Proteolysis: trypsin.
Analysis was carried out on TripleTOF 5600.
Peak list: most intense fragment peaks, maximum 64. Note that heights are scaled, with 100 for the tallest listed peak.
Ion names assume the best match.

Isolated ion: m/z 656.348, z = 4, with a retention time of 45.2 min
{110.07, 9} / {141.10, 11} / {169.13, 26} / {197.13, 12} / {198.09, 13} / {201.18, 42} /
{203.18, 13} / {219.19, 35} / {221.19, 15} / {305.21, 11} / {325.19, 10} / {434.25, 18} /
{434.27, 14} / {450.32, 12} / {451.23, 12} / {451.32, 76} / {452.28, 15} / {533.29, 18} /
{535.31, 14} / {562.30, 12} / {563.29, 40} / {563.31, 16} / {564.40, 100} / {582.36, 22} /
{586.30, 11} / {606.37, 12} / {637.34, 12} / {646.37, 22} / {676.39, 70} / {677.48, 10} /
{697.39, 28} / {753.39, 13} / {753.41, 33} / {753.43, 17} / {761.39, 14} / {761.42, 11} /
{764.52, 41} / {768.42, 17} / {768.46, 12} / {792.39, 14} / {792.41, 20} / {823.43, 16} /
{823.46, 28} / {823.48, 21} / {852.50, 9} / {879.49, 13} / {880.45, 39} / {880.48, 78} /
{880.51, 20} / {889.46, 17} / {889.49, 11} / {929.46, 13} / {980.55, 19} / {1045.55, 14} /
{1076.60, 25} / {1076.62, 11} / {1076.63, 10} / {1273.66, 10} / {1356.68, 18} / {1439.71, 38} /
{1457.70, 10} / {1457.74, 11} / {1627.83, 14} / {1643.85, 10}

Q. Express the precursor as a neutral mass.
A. 2621.363 Da, i.e. (m/z − 1.00728) × 4.

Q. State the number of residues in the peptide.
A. Residues: 17.

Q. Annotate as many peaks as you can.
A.
434.25,y5++
451.32,y1+
582.36,y2+
586.30,b6++
697.39,y3+
768.42,y4+
929.46,b4+
1356.68,b8+
1439.71,b9-H2O+
1627.83,b11+

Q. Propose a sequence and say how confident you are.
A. [+304.2054]-WWDHLEQGTLGQVADMK[+304.2054] - 99%
Probable co-eluting peptide: [+304.2054]-EEIFGPVQSILK[+304.2054], 3+, precursor 656.73. Ions: y2+ 564.40, b3+ 676.39, y3+ 677.48, y4+ 764.52, b4+ 823.46, b7+ 1076.60